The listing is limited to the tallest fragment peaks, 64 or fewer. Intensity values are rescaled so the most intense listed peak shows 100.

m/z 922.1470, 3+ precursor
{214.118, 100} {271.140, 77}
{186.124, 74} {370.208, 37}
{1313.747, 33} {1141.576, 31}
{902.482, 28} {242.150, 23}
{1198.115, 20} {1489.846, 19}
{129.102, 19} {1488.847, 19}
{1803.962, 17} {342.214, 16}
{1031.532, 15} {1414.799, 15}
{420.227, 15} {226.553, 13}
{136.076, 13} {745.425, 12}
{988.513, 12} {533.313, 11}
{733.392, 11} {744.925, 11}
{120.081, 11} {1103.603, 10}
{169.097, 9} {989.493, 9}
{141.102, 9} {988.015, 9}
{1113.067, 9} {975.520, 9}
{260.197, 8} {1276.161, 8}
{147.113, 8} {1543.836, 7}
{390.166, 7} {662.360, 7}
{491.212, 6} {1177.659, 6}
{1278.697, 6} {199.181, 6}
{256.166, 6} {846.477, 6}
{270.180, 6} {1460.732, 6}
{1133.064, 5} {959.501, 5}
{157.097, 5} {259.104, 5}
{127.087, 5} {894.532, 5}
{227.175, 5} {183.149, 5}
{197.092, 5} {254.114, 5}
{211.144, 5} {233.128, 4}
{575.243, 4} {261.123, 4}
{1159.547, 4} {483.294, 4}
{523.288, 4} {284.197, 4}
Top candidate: NVGVIGYSGNPYETPIKEIAELC[+57.0215]LK - 99%
Modified residues: carbamidomethylation on C23; Molecular formula: C124H198N30O39S; Theoretical neutral mass: 2763.4153 Da; Mass error: +1.4 ppm; Intensity explained: 79%; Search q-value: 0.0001; Protein: TIGR00725 family protein (Ferpe_1325, H9UD09); Protein positions: 8-32; Protein's organism: Fervidobacterium pennivorans; Measured neutral mass: 2763.419 Da; Stretches of unproven order: N1-V2, P11-Y12, P15-I16
Peak assignments:
- 129.102: y1-H2O
- 136.076: imm(Y)
- 147.113: y1
- 157.097: int. VG
- 183.149: int. PI-CO
- 186.124: a2
- 197.092: b2-NH3
- 211.144: int. PI
- 214.118: b2
- 233.128: int. PY-CO
- 254.114: b3-NH3
- 256.166: int. VGV
- 259.104: int. SGN
- 260.197: y2
- 261.123: int. PY
- 270.180: int. GVI
- 271.140: b3
- 342.214: a4
- 370.208: b4
- 390.166: int. PYE
- 420.227: y3
- 483.294: b5
- 491.212: int. PYET
- 523.288: b6-NH3
- 533.313: y4
- 662.360: y5
- 733.392: y6
- 846.477: y7
- 902.482: y15²⁺
- 959.501: y16²⁺
- 975.520: y8
- 988.015: y17²⁺
- 988.513: y17²⁺ 13C
- 1031.532: y18²⁺
- 1103.603: y9
- 1113.067: y19²⁺
- 1133.064: y20-NH3²⁺
- 1141.576: y20²⁺
- 1198.115: y21²⁺
- 1276.161: y23²⁺
- 1313.747: y11
- 1414.799: y12
- 1543.836: y13
- 1803.962: y15

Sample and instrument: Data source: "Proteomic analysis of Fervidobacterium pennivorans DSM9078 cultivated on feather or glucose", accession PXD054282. The sample under study is from Fervidobacterium pennivorans DSM 9078. Sample details: strain: DSM 9078; genome: CP003260. Digestion enzyme: trypsin. For these measurements the instrument was Orbitrap Exploris 480.